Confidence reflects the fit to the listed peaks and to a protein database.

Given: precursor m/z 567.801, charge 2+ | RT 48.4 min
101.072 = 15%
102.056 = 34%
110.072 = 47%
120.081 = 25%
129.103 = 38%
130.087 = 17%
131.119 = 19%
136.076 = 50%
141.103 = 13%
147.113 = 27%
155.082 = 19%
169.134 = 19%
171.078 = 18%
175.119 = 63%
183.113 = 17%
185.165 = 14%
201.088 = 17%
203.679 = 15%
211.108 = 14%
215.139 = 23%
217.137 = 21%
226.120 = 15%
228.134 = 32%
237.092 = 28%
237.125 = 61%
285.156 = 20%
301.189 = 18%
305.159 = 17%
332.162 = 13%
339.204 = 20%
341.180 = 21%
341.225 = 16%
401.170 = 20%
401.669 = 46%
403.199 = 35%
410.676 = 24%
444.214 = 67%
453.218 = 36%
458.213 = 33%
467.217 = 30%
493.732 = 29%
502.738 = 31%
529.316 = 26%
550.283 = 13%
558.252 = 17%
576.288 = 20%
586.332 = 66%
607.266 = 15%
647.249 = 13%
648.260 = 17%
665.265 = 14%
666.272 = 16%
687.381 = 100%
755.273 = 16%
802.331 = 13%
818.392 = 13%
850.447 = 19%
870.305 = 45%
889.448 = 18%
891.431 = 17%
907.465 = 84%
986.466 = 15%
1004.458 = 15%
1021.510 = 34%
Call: INGYTGPGTVR
Estimated probability: 0.99
Other contenders: -
PTMs: none
Chemical formula: C49H79N15O16
Explained intensity: 32%
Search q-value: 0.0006
Protein: Transcription factor p65 (RELA, Q04206)
Location: 63-73
Species: Homo sapiens
Neutral mass: 1133.587 Da
Peaks accounted for:
101.072 = 15% (?)
102.056 = 34% (?)
110.072 = 47% (?)
120.081 = 25% (?)
129.103 = 38% (?)
130.087 = 17% (?)
131.119 = 19% (?)
136.076 = 50% (imm. Y)
141.103 = 13% (?)
147.113 = 27% (?)
155.082 = 19% (?)
169.134 = 19% (?)
171.078 = 18% (?)
175.119 = 63% (y1)
183.113 = 17% (?)
185.165 = 14% (?)
201.088 = 17% (?)
203.679 = 15% (?)
211.108 = 14% (b2-NH3)
215.139 = 23% (?)
217.137 = 21% (?)
226.120 = 15% (?)
228.134 = 32% (b2)
237.092 = 28% (?)
237.125 = 61% (?)
285.156 = 20% (b3)
301.189 = 18% (?)
305.159 = 17% (?)
332.162 = 13% (?)
339.204 = 20% (?)
341.180 = 21% (?)
341.225 = 16% (?)
401.170 = 20% (?)
401.669 = 46% (?)
403.199 = 35% (?)
410.676 = 24% (?)
444.214 = 67% (?)
453.218 = 36% (?)
458.213 = 33% (?)
467.217 = 30% (?)
493.732 = 29% (?)
502.738 = 31% (y10-NH3^2)
529.316 = 26% (y5)
550.283 = 13% (?)
558.252 = 17% (?)
576.288 = 20% (?)
586.332 = 66% (y6)
607.266 = 15% (?)
647.249 = 13% (?)
648.260 = 17% (?)
665.265 = 14% (?)
666.272 = 16% (?)
687.381 = 100% (y7)
755.273 = 16% (?)
802.331 = 13% (?)
818.392 = 13% (?)
850.447 = 19% (y8)
870.305 = 45% (?)
889.448 = 18% (y9-H2O)
891.431 = 17% (?)
907.465 = 84% (y9)
986.466 = 15% (?)
1004.458 = 15% (?)
1021.510 = 34% (y10)

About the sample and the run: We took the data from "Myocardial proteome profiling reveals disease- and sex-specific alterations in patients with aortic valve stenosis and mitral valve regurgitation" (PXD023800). This one is from Homo sapiens. Sample details: run type: pooled QC; method: Q Exactive HF-X, label-free data-dependent acquisition, unfractionated. Cleaved with trypsin. Dissociation method: HCD.